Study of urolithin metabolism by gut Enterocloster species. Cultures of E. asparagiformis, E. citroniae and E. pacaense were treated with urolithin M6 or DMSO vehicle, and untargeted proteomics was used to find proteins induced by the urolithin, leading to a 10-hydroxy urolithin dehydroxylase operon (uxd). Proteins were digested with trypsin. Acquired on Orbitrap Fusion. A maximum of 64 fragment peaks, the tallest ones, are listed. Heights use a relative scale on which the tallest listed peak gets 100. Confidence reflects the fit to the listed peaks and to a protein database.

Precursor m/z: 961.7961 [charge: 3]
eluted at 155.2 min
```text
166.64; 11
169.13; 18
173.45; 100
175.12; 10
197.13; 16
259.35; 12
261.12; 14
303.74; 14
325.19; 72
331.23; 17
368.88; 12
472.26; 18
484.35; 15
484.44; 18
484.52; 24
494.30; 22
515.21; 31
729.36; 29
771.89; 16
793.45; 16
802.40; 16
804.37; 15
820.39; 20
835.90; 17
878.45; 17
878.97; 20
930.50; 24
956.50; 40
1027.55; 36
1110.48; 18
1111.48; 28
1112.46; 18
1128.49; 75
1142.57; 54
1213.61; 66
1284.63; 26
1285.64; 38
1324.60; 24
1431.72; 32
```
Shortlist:
1. SYK(cm)DAYNEVPVQFAADAYDAIYAIK, doubtful
2. SYK(cm)DAYNEVPVQFAADAYDAIYALK, doubtful
The I/L forms fit the peaks equally well.
Observed mass: 2882.366 Da
Ion assignments, assuming the first:
```text
166.64; 11 none
169.13; 18 int. VP-CO
173.45; 100 none
175.12; 10 none
197.13; 16 int. VP
259.35; 12 none
261.12; 14 none
303.74; 14 none
325.19; 72 int. PVQ
331.23; 17 y3
368.88; 12 none
472.26; 18 none
484.35; 15 none
484.44; 18 none
484.52; 24 none
494.30; 22 y4
515.21; 31 b8^2
729.36; 29 none
771.89; 16 y14-NH3^2
793.45; 16 y7
802.40; 16 none
804.37; 15 none
820.39; 20 none
835.90; 17 b14^2
878.45; 17 y16^2
878.97; 20 none
930.50; 24 none
956.50; 40 y8
1027.55; 36 y9
1110.48; 18 b9-H2O
1111.48; 28 b9-NH3
1112.46; 18 none
1128.49; 75 b9
1142.57; 54 y10
1213.61; 66 y11
1284.63; 26 y12
1285.64; 38 y12 M+1
1324.60; 24 b11
1431.72; 32 y13
```